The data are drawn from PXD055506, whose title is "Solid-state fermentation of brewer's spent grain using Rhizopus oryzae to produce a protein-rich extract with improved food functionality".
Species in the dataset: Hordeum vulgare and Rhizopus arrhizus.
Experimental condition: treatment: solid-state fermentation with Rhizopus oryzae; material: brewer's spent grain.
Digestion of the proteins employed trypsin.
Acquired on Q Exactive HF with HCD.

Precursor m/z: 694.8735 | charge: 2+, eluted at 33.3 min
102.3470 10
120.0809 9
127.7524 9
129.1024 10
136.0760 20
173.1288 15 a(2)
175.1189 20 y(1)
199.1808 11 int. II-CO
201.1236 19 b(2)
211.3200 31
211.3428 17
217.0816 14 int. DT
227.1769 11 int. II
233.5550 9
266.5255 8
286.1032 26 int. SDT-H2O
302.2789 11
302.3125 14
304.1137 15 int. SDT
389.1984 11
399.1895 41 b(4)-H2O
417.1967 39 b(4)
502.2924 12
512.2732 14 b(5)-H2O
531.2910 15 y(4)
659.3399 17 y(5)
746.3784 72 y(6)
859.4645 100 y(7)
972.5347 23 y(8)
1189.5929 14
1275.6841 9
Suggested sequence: ISDTIISQLNER (high)
Mods: none | Theoretical neutral mass: 1387.7307 Da | Mass error: +1.3 ppm | Backbone bonds with an ion: 7 of 11 | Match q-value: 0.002 | Order not shown by the fragments: I1-S2, D3-T4, L9-E11